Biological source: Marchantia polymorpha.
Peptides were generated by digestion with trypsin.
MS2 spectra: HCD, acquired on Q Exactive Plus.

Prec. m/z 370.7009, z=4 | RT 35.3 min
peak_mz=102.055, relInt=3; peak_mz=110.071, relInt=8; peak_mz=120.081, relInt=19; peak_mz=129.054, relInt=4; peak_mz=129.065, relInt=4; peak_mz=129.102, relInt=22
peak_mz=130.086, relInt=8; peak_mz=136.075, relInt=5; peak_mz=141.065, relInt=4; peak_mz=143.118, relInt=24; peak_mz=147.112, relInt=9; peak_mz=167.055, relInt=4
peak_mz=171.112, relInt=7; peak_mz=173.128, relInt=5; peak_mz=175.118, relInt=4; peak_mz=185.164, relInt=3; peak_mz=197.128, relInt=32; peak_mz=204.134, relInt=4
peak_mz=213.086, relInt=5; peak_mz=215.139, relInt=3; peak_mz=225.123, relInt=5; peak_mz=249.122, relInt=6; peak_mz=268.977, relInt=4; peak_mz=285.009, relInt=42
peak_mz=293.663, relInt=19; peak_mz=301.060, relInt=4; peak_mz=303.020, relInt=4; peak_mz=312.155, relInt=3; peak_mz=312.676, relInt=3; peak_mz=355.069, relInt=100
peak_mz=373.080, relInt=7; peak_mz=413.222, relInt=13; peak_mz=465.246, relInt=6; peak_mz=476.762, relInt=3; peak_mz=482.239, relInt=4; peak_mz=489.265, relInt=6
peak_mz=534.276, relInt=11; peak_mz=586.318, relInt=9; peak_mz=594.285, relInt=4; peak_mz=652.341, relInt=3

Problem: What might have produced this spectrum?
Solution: ELGLDKTHPDVQK
Confidence: 99%

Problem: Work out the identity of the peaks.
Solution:
a1: 102.055
H immonium: 110.071
y1-H2O: 129.102
y1-NH3: 130.086
y1: 147.112
a2: 215.139
b2-H2O: 225.123
y5 2+: 293.663
internal PDV: 312.155
y11 3+: 413.222
y8 2+: 476.762
y4: 489.265
y9 2+: 534.276
y5: 586.318

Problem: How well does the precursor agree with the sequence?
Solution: Error in ppm: +1.1 (calculated m/z 370.7005).

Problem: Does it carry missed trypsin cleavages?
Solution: Yes: after K6 (1 in all).